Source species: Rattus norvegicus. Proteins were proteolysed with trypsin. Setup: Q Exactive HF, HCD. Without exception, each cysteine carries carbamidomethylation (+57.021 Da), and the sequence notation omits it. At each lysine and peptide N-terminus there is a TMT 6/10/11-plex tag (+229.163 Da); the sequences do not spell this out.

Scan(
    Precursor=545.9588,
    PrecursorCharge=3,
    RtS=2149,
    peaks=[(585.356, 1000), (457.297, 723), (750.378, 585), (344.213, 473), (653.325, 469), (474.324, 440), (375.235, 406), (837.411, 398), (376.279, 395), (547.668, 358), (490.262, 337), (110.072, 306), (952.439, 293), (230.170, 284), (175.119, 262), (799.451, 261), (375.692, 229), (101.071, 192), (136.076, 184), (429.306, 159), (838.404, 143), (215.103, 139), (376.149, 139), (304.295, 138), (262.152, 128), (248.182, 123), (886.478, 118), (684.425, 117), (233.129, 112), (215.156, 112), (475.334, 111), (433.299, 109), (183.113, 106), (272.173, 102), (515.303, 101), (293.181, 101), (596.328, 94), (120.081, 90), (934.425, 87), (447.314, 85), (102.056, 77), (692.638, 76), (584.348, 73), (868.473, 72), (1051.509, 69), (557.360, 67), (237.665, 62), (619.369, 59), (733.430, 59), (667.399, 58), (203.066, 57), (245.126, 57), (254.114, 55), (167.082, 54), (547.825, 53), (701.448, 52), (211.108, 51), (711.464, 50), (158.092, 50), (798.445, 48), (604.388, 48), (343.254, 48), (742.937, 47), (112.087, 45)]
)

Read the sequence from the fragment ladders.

From precursor m/z 545.9588 and charge 3+, the neutral mass comes to 1634.855 Da.

y series from the C-terminal end, starting value H2O + H+ (19.018):
y1 175.119: +156.101 = R
y2 262.152: +87.033 = S
y3 375.235: +113.083 = L/I
y4 490.262: +115.027 = D
y5 653.325: +163.063 = Y
y6 750.378: +97.053 = P
y7 837.411: +87.033 = S
y8 952.439: +115.028 = D
y9 1051.509: +99.070 = V
Gap between the last y ion and the whole peptide (MH+): 584.35 = unidentified residues

In the b series, reading runs from the N-terminus and begins at a proton (1.007):
b1 344.213: +343.206 = N with the terminal +229.16
b2 457.297: +113.084 = L/I
b3 585.356: +128.059 = Q
b4 684.425: +99.069 = V
b5 799.451: +115.026 = D
b6 886.478: +87.027 = S

With a calculated mass of 1634.847 Da, NIQVDSPYDISR is the matched peptide. The mass differences alone cannot distinguish L from I.

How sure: 99%
Assigned peaks: 175.119 y1 | 262.152 y2 | 375.235 y3 | 490.262 y4 | 653.325 y5 | 750.378 y6 | 375.692 y6++ | 837.411 y7 | 952.439 y8 | 1051.509 y9 | 344.213 b1 | 457.297 b2 | 585.356 b3 | 684.425 b4 | 799.451 b5 | 886.478 b6 | 158.092 y1-NH3 | 245.126 y2-NH3 | 934.425 y8-H2O | 667.399 b4-NH3 | 868.473 b6-H2O | 429.306 a2 | 557.360 a3 | 203.066 internal DS | 215.103 internal VD | 376.149 internal PYD | 101.071 immonium Q | 112.087 immonium R-NH3 | 136.076 immonium Y | 230.170 whole tag